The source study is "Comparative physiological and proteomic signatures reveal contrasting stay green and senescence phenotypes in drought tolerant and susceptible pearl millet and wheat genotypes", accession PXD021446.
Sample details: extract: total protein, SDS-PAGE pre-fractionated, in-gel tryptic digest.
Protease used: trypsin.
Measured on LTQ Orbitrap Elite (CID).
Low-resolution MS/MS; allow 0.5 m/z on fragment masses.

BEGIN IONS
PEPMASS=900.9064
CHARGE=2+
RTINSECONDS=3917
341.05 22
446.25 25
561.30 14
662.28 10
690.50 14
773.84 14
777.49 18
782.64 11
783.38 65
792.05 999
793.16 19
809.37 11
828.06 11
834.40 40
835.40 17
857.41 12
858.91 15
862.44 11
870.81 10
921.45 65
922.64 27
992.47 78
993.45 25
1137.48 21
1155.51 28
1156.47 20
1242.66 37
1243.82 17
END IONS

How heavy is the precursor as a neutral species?
That works out to 1799.798 Da: (m/z − 1.00728) × 2.

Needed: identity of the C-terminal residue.
R = arginine.

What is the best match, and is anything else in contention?
FAPGGESYASGSEDGTIR [very high, 99%]

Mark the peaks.
y16++ at 792.05 | y10 at 992.47 | y9 at 921.45 | y8 at 834.40 | y12 at 1242.66 | y11 at 1155.51 | y9 iso1 at 922.64 | y10 iso1 at 993.45 | y4 at 446.25 | y11-H2O at 1137.48 | y11 iso1 at 1156.47 | y8 iso1 at 835.40 | y12 iso1 at 1243.82 | y5 at 561.30 | b8 at 809.37

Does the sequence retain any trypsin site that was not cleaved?
No missed sites.

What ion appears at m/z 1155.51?
m/z 1155.51 is assigned as y11, that is, the last 11 residues (YASGSEDGTIR), charge 1+.

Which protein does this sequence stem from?
Serine-threonine kinase receptor-associated protein (LOC123103614, A0A3B6KG66, Triticum aestivum), residues 284 to 301; number of other genes with the same peptide: 2.

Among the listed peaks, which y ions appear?
y4, y5, y8, y9, y10, y11, y12 and y16.